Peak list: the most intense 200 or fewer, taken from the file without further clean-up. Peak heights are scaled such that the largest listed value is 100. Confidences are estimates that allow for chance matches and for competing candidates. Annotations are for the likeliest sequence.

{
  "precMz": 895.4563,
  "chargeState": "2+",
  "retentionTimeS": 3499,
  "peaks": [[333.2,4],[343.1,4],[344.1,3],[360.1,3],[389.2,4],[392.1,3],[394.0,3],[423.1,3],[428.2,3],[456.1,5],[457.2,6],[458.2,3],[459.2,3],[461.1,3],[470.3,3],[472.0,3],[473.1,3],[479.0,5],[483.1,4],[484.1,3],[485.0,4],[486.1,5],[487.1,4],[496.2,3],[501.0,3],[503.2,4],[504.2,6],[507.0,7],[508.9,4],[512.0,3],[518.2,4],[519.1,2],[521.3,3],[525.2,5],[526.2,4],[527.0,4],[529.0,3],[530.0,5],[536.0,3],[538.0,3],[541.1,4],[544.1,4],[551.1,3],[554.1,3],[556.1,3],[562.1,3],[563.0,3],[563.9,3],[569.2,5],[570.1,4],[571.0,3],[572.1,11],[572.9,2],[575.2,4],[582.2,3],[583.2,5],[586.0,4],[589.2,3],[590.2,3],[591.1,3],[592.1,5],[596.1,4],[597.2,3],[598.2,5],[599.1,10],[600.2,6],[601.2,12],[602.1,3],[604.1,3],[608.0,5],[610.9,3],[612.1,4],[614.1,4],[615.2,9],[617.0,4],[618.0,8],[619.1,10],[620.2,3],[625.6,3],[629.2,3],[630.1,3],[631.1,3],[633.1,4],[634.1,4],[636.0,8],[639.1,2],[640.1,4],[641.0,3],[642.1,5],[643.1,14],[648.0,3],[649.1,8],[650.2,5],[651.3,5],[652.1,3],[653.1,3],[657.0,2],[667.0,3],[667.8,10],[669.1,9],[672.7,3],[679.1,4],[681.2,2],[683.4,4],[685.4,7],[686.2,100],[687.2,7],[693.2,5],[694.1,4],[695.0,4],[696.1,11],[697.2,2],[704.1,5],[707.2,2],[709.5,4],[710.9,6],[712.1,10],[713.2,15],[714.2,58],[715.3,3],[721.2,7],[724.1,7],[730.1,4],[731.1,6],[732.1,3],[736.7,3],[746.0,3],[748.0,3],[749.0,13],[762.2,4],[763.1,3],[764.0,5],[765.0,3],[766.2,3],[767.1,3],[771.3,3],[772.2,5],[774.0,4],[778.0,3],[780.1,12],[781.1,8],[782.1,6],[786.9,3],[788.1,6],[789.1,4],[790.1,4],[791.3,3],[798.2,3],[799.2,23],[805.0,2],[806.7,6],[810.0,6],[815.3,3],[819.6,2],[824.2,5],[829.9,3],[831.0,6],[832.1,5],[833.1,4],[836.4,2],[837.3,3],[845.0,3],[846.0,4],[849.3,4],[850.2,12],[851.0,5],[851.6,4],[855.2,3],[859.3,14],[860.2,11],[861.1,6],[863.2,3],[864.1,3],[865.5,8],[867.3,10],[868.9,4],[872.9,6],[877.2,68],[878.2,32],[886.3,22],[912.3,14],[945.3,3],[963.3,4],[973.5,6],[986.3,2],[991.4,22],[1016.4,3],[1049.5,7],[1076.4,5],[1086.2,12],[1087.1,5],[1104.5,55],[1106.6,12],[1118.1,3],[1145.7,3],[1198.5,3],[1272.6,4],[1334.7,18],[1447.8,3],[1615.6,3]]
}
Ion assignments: y3 = 360.1, y4 = 461.1, y5 = 518.2, y6 = 589.2, y7 = 686.2, y8 = 799.2, y9 = 912.3, y10 = 1049.5, y11 = 1106.6, y12 = 1334.7, y12++ = 667.8, b4 = 456.1, b8 = 991.4, b9 = 1104.5, b10++ = 601.2, b11 = 1272.6, b15 = 1615.6, y6-NH3 = 572.1, y7-NH3 = 669.1, b9-H2O = 1086.2, a6 = 713.2, a7 = 850.2, precursor-H2O++ = 886.3, y6-NH3 isotope = 572.9, y7 isotope = 687.2, b9-H2O isotope = 1087.1
Top candidate: ENVIC[+125.0477]GHLIPAGTGQR (prob. 99%)
Matched intensity: 30%

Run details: Proteins were cut into peptides with trypsin. MS2 spectra: CID, acquired on Orbitrap Fusion Lumos. Fragment tolerance: 0.5 m/z.